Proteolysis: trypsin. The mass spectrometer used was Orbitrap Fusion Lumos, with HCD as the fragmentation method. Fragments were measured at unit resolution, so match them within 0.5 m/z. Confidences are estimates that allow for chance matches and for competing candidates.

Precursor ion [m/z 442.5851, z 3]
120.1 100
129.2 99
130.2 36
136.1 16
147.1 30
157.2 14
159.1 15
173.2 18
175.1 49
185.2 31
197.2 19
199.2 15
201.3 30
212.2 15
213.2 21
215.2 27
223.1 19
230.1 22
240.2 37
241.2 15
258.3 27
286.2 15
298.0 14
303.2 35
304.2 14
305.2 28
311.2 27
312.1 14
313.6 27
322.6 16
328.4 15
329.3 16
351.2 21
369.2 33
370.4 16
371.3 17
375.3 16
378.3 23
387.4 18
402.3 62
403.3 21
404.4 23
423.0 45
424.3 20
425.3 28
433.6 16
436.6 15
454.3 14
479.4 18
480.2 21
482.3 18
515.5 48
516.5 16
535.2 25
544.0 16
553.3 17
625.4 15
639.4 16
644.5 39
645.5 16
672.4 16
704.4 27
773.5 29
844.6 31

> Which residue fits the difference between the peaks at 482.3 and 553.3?
The observed gap, 71.0, agrees with the residue mass of alanine (A), 71.0.

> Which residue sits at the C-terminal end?
R = arginine.

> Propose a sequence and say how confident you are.
(pyro)-QKELAEELVKR (prob. 99%)

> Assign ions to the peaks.
402.3: y(3) | 175.1: y(1) | 515.5: y(4) | 423.0: y(7)^2 | 644.5: y(5) | 240.2: b(2) | 303.2: y(2) | 369.2: b(3) | 185.2: b(3)^2 | 844.6: y(7) | 773.5: y(6) | 403.3: y(3) isotope | 223.1: b(2)-17 | 482.3: b(4) | 479.4: y(8)^2 | 387.4: y(6)^2 | 553.3: b(5) | 544.0: y(9)^2 | 645.5: y(5) isotope | 516.5: y(4) isotope | 212.2: a(2) | 157.2: y(1)-18

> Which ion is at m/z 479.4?
m/z: 479.4 | Ion: y(8)^2 | Description: the last 8 residues (LAEELVKR), charge 2+